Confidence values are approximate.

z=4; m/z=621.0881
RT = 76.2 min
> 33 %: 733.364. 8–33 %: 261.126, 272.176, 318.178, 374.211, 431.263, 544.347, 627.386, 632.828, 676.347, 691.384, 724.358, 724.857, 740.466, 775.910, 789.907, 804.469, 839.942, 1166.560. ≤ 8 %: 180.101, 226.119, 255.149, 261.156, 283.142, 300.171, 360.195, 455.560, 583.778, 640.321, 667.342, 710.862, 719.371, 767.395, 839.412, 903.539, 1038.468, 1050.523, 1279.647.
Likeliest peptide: WLKELRDHADSNIVIM[+15.9949]LIGNK - very strong, 99%
Molecular formula: C110H181N31O32S
Calculated monoisotopic mass: 2480.3210 Da
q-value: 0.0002
Explained peaks: 261.156 = y2 | 318.178 = y3 | 431.263 = y4 | 544.347 = y5 | 691.384 = y6 | 804.469 = y7 | 903.539 = y8 | 300.171 = b2 | 360.195 = b8(3+) | 632.828 = b10(2+) | 676.347 = b11(2+) | 733.364 = b12(2+) | 789.907 = b13(2+) | 627.386 = y6-CH4SO | 740.466 = y7-CH4SO | 667.342 = b11-H2O(2+) | 724.358 = b12-H2O(2+) | 724.857 = b12-NH3(2+) | 272.176 = a2 | 261.126 = IM[+15.9949] internal | 374.211 = IM[+15.9949]L internal

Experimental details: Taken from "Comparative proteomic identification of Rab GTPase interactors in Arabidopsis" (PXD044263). This sample is of Arabidopsis thaliana origin. The study sought candidate interactors of post-Golgi Rab GTPases in Arabidopsis roots. GFP-tagged RAB-A5c, RAB-A2a and RAB-G3f were pulled down with anti-GFP beads from crosslinked microsomes, with untagged wild-type Col-0 plants as control, about three replicates per line. Interactor lists were ranked by comparing the proteomes. Sample conditions: strain: Col-0; material: roots; treatment: naphthyl acetic acid; dose: 5 µM; time: 3 days after treatment (17 days growth); medium: 0.3x Murashige and Skoog, 1% sucrose, liquid; extract: anti-GFP co-immunoprecipitation of crosslinked microsomes. Proteins were subjected to digestion with trypsin. Spectra from Q Exactive.